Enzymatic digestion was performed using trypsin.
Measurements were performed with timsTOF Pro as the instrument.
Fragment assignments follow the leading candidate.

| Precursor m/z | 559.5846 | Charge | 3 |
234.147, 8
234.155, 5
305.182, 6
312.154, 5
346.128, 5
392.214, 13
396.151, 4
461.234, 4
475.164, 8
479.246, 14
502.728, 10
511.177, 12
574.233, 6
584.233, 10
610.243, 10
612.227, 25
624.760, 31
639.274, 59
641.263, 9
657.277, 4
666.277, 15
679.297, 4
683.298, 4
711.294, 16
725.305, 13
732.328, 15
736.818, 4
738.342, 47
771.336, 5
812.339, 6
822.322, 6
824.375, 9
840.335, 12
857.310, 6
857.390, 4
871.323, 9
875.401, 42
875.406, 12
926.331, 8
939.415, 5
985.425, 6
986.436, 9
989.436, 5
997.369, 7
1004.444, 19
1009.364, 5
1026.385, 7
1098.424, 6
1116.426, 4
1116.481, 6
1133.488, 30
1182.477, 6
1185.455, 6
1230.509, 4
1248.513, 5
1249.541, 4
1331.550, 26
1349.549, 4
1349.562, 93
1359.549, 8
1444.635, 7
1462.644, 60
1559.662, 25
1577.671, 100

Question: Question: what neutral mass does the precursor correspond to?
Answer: (m/z − 1.00728) × 3 = 1675.732 Da.

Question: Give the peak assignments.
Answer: {"234.147": "y2", "305.182": "y3", "392.214": "y4", "479.246": "y5", "639.274": "y6", "738.342": "y7", "875.406": "y8", "1004.444": "y9", "502.728": "y9^2", "1133.488": "y10", "1248.513": "y11", "624.760": "y11^2", "1349.562": "y12", "1462.644": "y13", "1577.671": "y14", "939.415": "b8", "461.234": "y5-H2O", "857.390": "y8-H2O", "986.436": "y9-H2O", "1230.509": "y11-H2O", "1331.550": "y12-H2O", "666.277": "y12-H2O^2", "1444.635": "y13-H2O", "1559.662": "y14-H2O", "396.151": "int EEH", "475.164": "int TDEE", "511.177": "int DEEH"}

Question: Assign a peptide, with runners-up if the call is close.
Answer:
1. VDLTDEEHVC(cam)SSASK	firm

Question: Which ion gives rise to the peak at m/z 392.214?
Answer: m/z 392.214 is assigned as y4, that is, the last 4 residues (SASK), charge 1+.

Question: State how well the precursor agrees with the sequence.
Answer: The error is -2.4 ppm, given a calculated m/z of 559.5859.